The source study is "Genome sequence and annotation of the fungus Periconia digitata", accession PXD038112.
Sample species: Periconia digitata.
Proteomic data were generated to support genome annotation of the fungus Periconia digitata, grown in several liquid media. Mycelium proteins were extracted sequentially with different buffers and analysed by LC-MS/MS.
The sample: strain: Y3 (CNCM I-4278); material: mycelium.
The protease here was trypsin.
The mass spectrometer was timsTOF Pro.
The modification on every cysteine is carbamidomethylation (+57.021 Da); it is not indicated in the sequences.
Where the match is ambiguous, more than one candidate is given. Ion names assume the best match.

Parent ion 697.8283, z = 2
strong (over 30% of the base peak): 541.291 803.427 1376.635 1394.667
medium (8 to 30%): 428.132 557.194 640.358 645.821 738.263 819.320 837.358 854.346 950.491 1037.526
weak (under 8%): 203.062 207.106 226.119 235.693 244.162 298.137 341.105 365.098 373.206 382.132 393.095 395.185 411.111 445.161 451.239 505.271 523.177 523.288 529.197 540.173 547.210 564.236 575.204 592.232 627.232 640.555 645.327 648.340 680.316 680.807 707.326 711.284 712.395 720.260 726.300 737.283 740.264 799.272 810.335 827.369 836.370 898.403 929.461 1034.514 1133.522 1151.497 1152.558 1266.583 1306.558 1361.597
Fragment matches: y5 = 541.291 | y7 = 803.427 | y8 = 950.491 | y6 = 640.358 | b4-NH3 = 428.132 | y9 = 1037.526 | b6-NH3 = 738.263 | b7 = 854.346 | b7-NH3 = 837.358 | y10 = 1152.558 | b5-NH3 = 575.204 | b5 = 592.232 | b4 = 445.161 | y2 = 244.162 | a5 = 564.236 | b7-H2O = 836.370 | b3-NH3 = 341.105 | b6-H2O = 737.283 | b10 = 1151.497 | y3 = 373.206 | y5-H2O = 523.288 | internal-PAE = 298.137 | y11 = 1266.583
First choice: QNDSFYVPAEPK
Confidence in the match: 99%
PTMs: none
Chemical formula: C63H91N15O21
Mass error: -6.7 ppm
Explained intensity: 48%
Backbone bonds with an ion: 9 of 11
Source protein: 60S ribosomal protein L7 (PDIGIT_LOCUS3880, A0A9W4U888)
Observed mass: 1393.642 Da
Order not fixed by the main ion series: P8-A9, P11-K12